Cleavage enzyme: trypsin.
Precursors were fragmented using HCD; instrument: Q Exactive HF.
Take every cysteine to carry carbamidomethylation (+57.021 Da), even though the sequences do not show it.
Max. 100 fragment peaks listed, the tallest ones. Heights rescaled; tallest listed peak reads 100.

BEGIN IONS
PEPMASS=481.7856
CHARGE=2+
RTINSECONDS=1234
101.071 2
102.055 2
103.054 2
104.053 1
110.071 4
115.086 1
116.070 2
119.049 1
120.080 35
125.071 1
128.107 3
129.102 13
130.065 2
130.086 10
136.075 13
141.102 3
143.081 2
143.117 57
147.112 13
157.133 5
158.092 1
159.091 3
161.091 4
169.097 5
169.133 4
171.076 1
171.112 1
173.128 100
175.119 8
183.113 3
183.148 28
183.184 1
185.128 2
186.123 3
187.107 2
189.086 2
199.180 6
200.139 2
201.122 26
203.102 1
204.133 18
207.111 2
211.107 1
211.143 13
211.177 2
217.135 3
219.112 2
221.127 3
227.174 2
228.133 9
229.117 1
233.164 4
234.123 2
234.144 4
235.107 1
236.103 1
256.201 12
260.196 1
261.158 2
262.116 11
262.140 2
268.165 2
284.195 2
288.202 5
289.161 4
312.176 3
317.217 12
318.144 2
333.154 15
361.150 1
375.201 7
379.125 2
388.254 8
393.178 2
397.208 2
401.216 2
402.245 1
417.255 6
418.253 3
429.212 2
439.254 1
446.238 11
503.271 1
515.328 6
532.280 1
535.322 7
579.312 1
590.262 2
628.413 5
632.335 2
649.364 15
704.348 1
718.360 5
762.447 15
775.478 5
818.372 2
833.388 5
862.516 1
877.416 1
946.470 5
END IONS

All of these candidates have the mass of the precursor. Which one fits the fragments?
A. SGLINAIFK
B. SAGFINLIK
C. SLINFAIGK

Answer: C, SLINFAIGK.

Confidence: 0.99
Explained peaks: {"120.08": "imm F", "129.10": "y1-18", "130.09": "y1-17", "143.12": "int. IG-28", "147.11": "y1", "157.13": "int. AI-28", "171.11": "int. IG", "173.13": "a2", "183.11": "b2-18", "185.13": "int. AI", "186.12": "y2-18", "187.11": "y2-17", "199.18": "int. LI-28", "200.14": "int. IN-28", "201.12": "b2", "204.13": "y2", "219.11": "int. FA", "227.17": "int. LI", "228.13": "int. IN", "234.12": "int. NF-28", "262.12": "int. NF", "268.17": "y5^2", "317.22": "y3", "333.15": "int. NFA", "375.20": "int. INF", "388.25": "y4", "446.24": "int. INFA", "535.32": "y5", "632.34": "y6-17", "649.36": "y6", "762.45": "y7"}